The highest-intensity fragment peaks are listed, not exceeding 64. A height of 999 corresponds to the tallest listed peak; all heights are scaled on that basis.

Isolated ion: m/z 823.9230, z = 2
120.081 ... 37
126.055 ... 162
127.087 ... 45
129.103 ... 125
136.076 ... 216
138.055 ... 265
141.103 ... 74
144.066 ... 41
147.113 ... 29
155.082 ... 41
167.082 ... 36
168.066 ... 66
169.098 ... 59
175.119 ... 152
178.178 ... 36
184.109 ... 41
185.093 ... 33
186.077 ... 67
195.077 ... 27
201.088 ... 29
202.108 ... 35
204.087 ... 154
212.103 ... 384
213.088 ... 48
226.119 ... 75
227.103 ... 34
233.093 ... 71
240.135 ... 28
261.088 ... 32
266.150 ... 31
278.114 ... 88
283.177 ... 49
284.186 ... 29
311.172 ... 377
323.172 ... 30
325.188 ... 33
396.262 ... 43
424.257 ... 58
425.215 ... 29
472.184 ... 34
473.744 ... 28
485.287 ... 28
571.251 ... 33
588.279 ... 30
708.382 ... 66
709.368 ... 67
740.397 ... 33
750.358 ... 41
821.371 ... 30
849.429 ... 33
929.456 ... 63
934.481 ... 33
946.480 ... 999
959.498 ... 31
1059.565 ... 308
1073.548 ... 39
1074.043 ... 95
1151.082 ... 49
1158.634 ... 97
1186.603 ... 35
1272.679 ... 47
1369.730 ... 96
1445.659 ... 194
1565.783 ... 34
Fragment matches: y1 = 175.119, y6 = 750.358, y7 = 849.429, y7²⁺ = 425.215, y8 = 946.480, y8²⁺ = 473.744, y9 = 1059.565, y10 = 1158.634, y11 = 1272.679, y12 = 1369.730, b2 = 278.114, b5 = 588.279, y8-NH3 = 929.456, b2-NH3 = 261.088, b4-NH3 = 472.184, b5-NH3 = 571.251, NP-CO internal = 184.109, NP internal = 212.103, PNV internal = 311.172, PNVL internal = 424.257, Y immonium = 136.076
Best hit: YNPNVLPVQ[Deamidated]C[Carbamidomethyl]TGKR
Probability: 95%
Chemical formula: C71H115N21O22S
Calculated monoisotopic mass: 1645.8246 Da
Intensity explained: 55%
Bonds covered: 8 of 13
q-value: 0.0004
Measured neutral mass: 1645.831 Da
Residues whose order the peaks leave open: Y1-N2, Q9-K13

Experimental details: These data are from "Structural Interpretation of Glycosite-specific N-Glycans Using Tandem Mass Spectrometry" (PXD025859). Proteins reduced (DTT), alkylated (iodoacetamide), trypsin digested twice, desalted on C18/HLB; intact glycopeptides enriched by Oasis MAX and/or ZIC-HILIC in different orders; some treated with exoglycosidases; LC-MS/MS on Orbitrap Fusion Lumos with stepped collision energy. Experimental condition: organism: Mus musculus; material: brain; treatment: sialidase. Protein digestion was performed with trypsin. The peptide ions were fragmented by HCD; the mass spectrometer was Orbitrap Fusion Lumos.